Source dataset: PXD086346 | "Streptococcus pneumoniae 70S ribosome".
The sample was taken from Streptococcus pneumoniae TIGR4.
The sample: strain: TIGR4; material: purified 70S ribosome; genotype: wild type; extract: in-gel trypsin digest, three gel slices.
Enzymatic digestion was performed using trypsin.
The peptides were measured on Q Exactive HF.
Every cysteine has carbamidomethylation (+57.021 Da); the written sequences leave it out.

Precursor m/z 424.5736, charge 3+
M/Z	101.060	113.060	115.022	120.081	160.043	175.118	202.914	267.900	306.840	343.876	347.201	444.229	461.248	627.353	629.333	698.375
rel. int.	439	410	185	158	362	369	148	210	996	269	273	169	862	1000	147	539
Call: LRIEDALNATR (secure, 99%)
Elemental formula: C53H94N18O18
Calculated mass: 1270.6993 Da
Bond coverage: 5 of 10
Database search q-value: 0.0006
From protein: Chaperonin GroEL (groEL, P0A335)
Location: 392-402
Protein's organism: Streptococcus pneumoniae
Measured neutral mass: 1270.699 Da
Residues whose order the peaks leave open: L1-D5, A9-T10
Annotation: 175.118 is y1, 347.201 is y3, 461.248 is y4, 627.353 is b5, 698.375 is b6